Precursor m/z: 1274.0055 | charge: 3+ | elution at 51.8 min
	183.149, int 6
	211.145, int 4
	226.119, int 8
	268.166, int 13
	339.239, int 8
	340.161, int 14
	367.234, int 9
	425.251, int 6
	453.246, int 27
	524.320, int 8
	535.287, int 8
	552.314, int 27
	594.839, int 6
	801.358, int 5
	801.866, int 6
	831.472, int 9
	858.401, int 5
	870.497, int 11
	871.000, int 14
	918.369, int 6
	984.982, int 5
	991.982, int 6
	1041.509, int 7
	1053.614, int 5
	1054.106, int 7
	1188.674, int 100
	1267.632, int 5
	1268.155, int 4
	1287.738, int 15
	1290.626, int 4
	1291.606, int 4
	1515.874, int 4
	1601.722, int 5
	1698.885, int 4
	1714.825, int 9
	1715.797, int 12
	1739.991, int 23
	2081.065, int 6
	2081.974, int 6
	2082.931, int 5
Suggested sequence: YFNPMGAHPSAEIGELPIGVPQNLVPFITQTGVGLR (confidence 60%) or something unlisted (confidence 40%)
Fragment annotation: 831.47 = y8, 1188.67 = y11, 594.84 = y11^2, 1287.74 = y12, 1739.99 = y16, 870.50 = y16^2, 1053.61 = y20^2, 1601.72 = b15, 801.36 = b15^2, 183.15 = internal-LP-CO, 211.15 = internal-LP, 226.12 = internal-PQ, 268.17 = internal-PIG, 340.16 = internal-PQN, 367.23 = internal-PIGV, 453.25 = internal-PQNL, 552.31 = internal-PQNLV, 801.87 = b15^2 13C, 871.00 = y16^2 13C

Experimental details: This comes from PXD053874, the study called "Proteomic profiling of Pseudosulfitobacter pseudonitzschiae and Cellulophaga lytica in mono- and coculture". The study covers Cellulophaga lytica and Pseudosulfitobacter pseudonitzschiae. Recorded for this sample: material: cells from agar colonies; medium: RMAR agar (1.2% agar). Digestion enzyme: trypsin. Spectra were recorded on Orbitrap Exploris 480 using HCD fragmentation.